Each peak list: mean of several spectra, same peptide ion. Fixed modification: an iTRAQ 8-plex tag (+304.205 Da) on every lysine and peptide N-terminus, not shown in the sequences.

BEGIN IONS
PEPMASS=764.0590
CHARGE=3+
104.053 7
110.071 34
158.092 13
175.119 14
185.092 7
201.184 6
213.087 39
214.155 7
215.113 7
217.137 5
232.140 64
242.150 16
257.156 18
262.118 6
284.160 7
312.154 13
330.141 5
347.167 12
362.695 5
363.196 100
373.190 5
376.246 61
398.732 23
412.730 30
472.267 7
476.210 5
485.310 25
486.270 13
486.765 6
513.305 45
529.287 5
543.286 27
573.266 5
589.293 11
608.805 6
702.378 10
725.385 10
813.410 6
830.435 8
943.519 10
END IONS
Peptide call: AHPDVFNMMLQILEDGR
Estimated probability: 99%
Other possibilities: none found
Modified residues: only the fixed ones
Molecular formula: C93[13C]7H160N27[15N]O29S2
Calculated monoisotopic mass: 2289.1553 Da
Intensity explained: 93%
Residues the ladder does not order: P3-D4
Annotation: b4++ 363.196, y2 232.140, b1 376.246, b2 513.305, internal PD 213.087, imm. H 110.071, b5++ 412.730, b7++ 543.286, a2 485.310, b2++ 257.156, internal LQ 242.150, y1 175.119, b6++ 486.270, internal PDV 312.154, y1-NH3 158.092, y3 347.167, y5 589.293, y8 943.519, y6 702.378, b4 725.385, y7 830.435, y8++ 472.267, imm. M 104.053, y2-NH3 215.113, internal LQ-CO 214.155, internal PD-CO 185.092, internal FN 262.118, b8++ 608.805, y7-NH3 813.410, b6++ M+1 486.765, y3-NH3 330.141, y4 476.210, internal PDVFN 573.266, internal MLQ 373.190

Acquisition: In terms of species, the sample is from Arabidopsis thaliana. Dissociation method: HCD.